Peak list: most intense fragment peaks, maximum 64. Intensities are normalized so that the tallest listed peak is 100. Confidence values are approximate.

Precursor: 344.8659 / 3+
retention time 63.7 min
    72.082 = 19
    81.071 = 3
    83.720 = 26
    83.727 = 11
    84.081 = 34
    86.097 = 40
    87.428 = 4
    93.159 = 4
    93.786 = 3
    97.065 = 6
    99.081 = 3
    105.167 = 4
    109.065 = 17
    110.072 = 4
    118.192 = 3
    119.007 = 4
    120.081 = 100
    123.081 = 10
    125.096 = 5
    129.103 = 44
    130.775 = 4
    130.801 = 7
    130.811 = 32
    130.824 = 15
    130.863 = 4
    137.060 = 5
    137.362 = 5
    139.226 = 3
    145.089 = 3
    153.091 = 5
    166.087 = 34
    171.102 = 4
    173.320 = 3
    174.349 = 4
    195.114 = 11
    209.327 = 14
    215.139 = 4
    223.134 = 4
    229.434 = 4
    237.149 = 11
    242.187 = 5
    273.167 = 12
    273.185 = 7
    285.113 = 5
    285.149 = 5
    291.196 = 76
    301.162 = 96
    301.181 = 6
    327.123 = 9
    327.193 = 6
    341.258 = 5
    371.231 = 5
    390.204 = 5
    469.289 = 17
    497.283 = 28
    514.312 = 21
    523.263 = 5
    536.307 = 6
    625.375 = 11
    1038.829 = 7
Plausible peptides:
1. RSGPVKLEF | 0.95
Modified residues: none
Precursor error: -0.5 ppm
Intensity explained: 48%
Backbone bonds with an ion: 4 of 8
Protein: Transforming acidic coiled-coil-containing protein 3 (TACC3, Q9Y6A5)
Protein's organism: Homo sapiens
Neutral mass: 1031.576 Da
Labelled peaks: 166.087 [y1], 536.307 [y4], 301.162 [b3], 497.283 [b5], 625.375 [b6], 390.204 [y3-H2O], 273.167 [a3], 469.289 [a5], 242.187 [internal KL], 371.231 [internal KLE], 72.082 [immonium V], 84.081 [immonium K-NH3], 86.097 [immonium L/I], 120.081 [immonium F]

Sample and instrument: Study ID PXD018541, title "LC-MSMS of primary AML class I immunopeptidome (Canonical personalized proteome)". Sample from Homo sapiens. Recorded for this sample: material: leukemic blasts; clinical group: acute myeloid leukemia; extract: MHC class I peptides. No digest: the peptides were measured without adding a protease. The data come from Q Exactive HF.